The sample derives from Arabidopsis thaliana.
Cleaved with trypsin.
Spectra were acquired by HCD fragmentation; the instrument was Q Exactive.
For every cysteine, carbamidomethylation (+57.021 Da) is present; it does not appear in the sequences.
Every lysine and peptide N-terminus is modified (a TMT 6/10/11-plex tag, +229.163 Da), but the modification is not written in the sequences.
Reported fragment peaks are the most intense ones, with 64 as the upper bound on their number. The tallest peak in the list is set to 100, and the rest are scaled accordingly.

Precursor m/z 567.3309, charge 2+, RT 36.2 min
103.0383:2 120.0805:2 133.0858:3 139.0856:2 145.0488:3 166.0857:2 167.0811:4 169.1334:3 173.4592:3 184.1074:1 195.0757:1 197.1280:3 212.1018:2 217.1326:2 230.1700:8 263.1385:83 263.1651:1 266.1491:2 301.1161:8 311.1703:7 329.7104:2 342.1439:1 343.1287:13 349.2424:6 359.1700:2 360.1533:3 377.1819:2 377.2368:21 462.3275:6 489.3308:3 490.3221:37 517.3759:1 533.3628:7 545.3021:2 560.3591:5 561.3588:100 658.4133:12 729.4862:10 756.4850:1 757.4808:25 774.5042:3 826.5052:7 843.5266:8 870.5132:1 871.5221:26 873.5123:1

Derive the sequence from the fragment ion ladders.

The precursor ion at m/z 567.3309 carries charge 2+, so its neutral mass is 1132.647 Da.

y series, C-terminal residue first, counted from water plus a proton (19.018):
y1 166.0857: +147.0679 = F
y2 263.1385: +97.0528 = P
y3 377.1819: +114.0434 = N
Last y ion to whole peptide (MH+): 756.47 = an unread stretch

b-ion ladder, read starting at the N-terminus, from a single proton (1.007):
b1 377.2368: +376.2295 = F with the terminal +229.16
b2 490.3221: +113.0853 = L/I
b3 561.3588: +71.0367 = A
b4 658.4133: +97.0545 = P
b5 757.4808: +99.0675 = V
b6 871.5221: +114.0413 = N
What is left from the last b ion to MH+ less water: 244.12 = a gap that fits F + P, or L/I + M (order open)

The peptide that matches is FLAPVNPF, with a calculated mass of 1132.648 Da. The masses do not tell L from I, so that choice is not read from the ladders.

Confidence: 0.99
Peak labels:
120.0805 → imm. F
166.0857 → y1
169.1334 → internal PV-CO
184.1074 → internal NP-CO
197.1280 → internal PV
212.1018 → internal NP
230.1700 → cleaved tag
263.1385 → y2
311.1703 → internal PVN
349.2424 → a1
359.1700 → y3-H2O
360.1533 → y3-NH3
377.1819 → y3
377.2368 → b1
462.3275 → a2
490.3221 → b2
533.3628 → a3
561.3588 → b3
658.4133 → b4
729.4862 → a5
757.4808 → b5
843.5266 → a6
871.5221 → b6